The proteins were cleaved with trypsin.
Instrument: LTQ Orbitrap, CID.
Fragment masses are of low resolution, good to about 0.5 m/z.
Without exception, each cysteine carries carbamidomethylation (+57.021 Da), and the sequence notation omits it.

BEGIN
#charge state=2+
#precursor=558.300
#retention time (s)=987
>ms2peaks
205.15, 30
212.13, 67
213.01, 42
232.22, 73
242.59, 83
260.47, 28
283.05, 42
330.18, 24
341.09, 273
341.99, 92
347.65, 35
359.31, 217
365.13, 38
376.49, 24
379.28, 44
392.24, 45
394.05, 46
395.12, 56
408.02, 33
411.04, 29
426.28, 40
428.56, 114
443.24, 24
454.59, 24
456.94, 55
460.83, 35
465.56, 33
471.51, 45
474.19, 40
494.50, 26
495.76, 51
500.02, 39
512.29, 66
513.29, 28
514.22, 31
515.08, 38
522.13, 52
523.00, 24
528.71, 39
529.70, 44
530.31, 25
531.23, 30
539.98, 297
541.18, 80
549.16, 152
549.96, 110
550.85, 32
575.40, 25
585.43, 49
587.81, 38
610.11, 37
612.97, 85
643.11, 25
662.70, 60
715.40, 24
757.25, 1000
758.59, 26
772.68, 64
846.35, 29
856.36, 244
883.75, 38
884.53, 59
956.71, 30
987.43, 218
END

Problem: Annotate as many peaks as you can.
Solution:
y4	474.19
y7 +PEG	757.25
y8 +V	856.36
y9 +M	987.43
b3 +KMV	359.31
b5 +PE	585.43
b8 +GIE	884.53
b3-H2O	341.09
y8++ or a4	428.56
p-H2O++	549.16

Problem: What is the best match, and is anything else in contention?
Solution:
- KMVPEGIEGR	very high

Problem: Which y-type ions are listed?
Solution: y4, y7, y8 and y9.

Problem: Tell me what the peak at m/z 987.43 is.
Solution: The peak at m/z 987.43 is the ion y9, which here means the last 9 residues (MVPEGIEGR), charge 1+.

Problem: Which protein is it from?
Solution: Inosine-5'-monophosphate dehydrogenase (guaB, A0A2T5IIF9), residues 417 to 426.